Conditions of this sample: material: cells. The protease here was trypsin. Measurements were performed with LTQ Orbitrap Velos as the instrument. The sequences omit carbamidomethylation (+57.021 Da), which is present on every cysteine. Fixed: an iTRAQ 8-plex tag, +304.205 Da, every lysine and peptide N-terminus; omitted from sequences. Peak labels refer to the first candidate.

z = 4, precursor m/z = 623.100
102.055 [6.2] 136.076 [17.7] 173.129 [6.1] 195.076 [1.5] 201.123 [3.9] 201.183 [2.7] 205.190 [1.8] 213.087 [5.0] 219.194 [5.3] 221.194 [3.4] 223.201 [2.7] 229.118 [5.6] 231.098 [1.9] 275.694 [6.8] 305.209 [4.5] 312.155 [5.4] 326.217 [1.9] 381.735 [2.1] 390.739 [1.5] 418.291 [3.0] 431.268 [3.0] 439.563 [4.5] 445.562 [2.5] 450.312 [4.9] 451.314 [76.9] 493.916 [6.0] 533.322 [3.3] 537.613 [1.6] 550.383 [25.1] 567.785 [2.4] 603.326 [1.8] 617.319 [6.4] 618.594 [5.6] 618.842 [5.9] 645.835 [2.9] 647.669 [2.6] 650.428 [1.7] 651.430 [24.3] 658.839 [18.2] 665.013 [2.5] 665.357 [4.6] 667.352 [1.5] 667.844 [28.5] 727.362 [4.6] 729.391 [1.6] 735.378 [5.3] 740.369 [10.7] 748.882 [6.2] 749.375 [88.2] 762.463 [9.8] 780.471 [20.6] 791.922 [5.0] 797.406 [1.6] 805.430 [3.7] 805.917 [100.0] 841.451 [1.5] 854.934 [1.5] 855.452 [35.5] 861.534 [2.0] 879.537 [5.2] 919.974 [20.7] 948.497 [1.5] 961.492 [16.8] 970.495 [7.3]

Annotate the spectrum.
451.31 y1; 550.38 y2; 275.69 y2^2; 651.43 y3; 326.22 y3^2; 780.47 y4; 390.74 y4^2; 879.54 y5; 418.29 b1; 533.32 b2; 567.79 b7^2; 617.32 b8^2; 667.84 b9^2; 749.38 b10^2; 805.92 b11^2; 855.45 b12^2; 919.97 b13^2; 970.50 b14^2; 762.46 y4-18; 381.74 y4-18^2; 861.53 y5-18; 431.27 y5-18^2; 658.84 b9-18^2; 740.37 b10-18^2; 797.41 b11-17^2; 961.49 b14-18^2; 618.59 parent-18^4; 618.84 parent-17^4; 173.13 int. VT-28; 201.12 int. VT; 213.09 int. ET-18; 229.12 int. VE; 231.10 int. ET; 102.06 immonium E; 136.08 immonium Y; 305.21 tag ion

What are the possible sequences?
1) IDESDRNVTYLVETVK [99%]

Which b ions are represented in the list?
b1, b2, b7, b8, b9, b10, b11, b12, b13 and b14.

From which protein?
Aminoacyl-transfer RNA synthetases class-II family profile domain-containing protein (PHATRDRAFT_44902, B7FW24), residues 149 to 164.

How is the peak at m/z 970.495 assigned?
The peak at m/z 970.495 is b14^2: the first 14 residues (IDESDRNVTYLVET), charge 2+.